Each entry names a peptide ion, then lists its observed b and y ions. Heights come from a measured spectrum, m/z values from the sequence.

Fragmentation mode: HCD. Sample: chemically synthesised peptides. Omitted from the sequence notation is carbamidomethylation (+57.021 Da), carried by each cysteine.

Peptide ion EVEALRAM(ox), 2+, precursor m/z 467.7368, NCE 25
166.053	62	y1
229.118	17	b2
237.090	18	y2
253.641	3	y4++
289.160	3	y5++
353.681	4	y6++
358.161	4	b3
385.214	2	b7++
393.191	52	y3
403.215	3	y7++
429.198	2	b4
506.276	56	y4
577.313	69	y5
698.383	2	b6
706.355	100	y6
805.424	2	y7

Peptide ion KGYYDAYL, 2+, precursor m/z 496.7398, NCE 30
132.102	79	y1
295.165	25	y2
314.142	2	b5++
349.187	5	b3
512.250	11	b4
627.277	23	b5
698.314	100	b6
861.378	61	b7

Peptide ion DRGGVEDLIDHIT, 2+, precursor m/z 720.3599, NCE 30
120.066	3	y1
233.150	4	y2
370.208	9	y3
421.704	2	b8++
478.246	1	b9++
485.235	7	y4
535.759	2	b10++
598.320	1	y5
604.289	100	b11++
614.289	3	b6
660.831	39	b12++
662.846	8	y12++
729.316	11	b7
842.400	9	b8
955.473	17	y8
1070.511	51	b10
1207.570	8	b11

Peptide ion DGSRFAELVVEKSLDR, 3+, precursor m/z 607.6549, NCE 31
175.119	43	y1
290.146	6	y2
309.682	26	y5++
374.203	19	y6++
382.172	19	b7++
403.230	13	y3
416.189	4	b4
423.738	62	y7++
438.714	34	b8++
473.272	21	y8++
488.248	19	b9++
490.262	100	y4
529.814	15	y9++
537.783	4	b10++
618.357	77	y5
629.854	2	y11++
634.294	6	b6
703.388	4	y12++
709.867	4	b13++
747.400	92	y6
763.337	68	b7
823.923	13	b15++
846.468	77	y7
876.421	87	b8
945.536	13	y8
975.489	66	b9
1074.558	19	b10
1203.600	15	b11

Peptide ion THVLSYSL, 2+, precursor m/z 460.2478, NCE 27
110.071	1	Imm-H
132.102	100	y1
219.134	94	y2
239.114	30	b2
338.182	43	b3
382.197	3	y3
394.701	8	b7++
451.266	37	b4
538.298	34	b5
582.313	2	y5
701.362	39	b6
788.394	49	b7

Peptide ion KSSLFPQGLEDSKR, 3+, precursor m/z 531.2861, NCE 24
402.714	17	y7++
505.273	17	y4
515.270	100	y9++
563.319	50	b5
588.804	17	y10++
634.315	50	y5
688.862	33	y12++
732.378	83	y13++
804.421	33	y7

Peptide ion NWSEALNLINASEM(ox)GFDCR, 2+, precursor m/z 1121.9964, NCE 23
301.130	19	b2
335.150	25	y2
450.177	31	y3
517.204	6	b4
588.241	19	b5
654.266	25	y5
701.325	25	b6
801.302	19	y6
815.368	19	b7
928.452	50	b8
930.344	12	y7
971.935	19	y17++
1017.376	50	y8
1041.536	44	b9
1064.975	6	y18++
1088.414	38	y9
1155.579	12	b10
1202.457	100	y10
1226.616	19	b11
1315.541	44	y11
1428.625	19	y12
1542.667	25	y13

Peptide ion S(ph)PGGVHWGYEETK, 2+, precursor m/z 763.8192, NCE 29
147.113	14	y1
248.160	34	y2
265.058	3	b2
377.203	7	y3
506.246	5	y4
525.238	13	y8++
574.772	3	y9++
603.283	33	y10++
631.794	36	y11++
669.309	3	y5
680.320	100	y12++
726.330	24	y6
912.410	30	y7
1049.469	28	y8
1148.537	3	y9
1205.559	14	y10
1262.580	4	y11
1279.478	4	b11

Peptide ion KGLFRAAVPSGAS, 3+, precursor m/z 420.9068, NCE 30
106.050	100	y1
177.087	12	y2
186.124	2	b2
372.729	10	b7++
422.264	59	b8++
470.790	11	b9++
514.306	12	b10++
542.817	46	b11++
578.335	11	b12++
602.377	1	b5
744.452	8	b7
843.520	51	b8
1084.626	10	b11

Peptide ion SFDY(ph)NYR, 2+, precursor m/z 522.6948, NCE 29
175.119	7	y1
235.108	11	b2
338.182	4	y2
350.135	4	b3
405.645	2	y5++
452.225	5	y3
479.179	15	y6++
695.255	21	y4
810.282	100	y5
957.350	4	y6